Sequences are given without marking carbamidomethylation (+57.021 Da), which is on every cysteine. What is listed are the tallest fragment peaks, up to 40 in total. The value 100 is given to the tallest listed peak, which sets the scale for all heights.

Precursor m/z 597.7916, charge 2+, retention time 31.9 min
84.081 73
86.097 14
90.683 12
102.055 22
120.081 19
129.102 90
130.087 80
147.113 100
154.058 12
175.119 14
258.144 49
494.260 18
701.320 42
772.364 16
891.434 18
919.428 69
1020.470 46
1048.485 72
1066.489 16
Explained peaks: {"84.081": "K-NH3 immonium", "102.055": "E immonium", "120.081": "F immonium", "129.102": "y1-H2O", "130.087": "y1-NH3", "147.113": "y1", "258.144": "y2-H2O", "494.260": "y4", "701.320": "b7", "772.364": "b8", "891.434": "a9", "919.428": "b9", "1020.470": "a10", "1048.485": "b10"}
Hits:
1. AGDSVRDAFEK [90%]
Formula: C50H79N15O19; Mass error: +0.8 ppm; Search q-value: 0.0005; Measured neutral mass: 1193.569 Da

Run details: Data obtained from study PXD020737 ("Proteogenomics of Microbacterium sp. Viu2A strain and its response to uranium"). Taxonomy: Microbacterium sp. Sample details: strain: Viu2A. The proteins were cleaved with trypsin. Run on Q Exactive HF.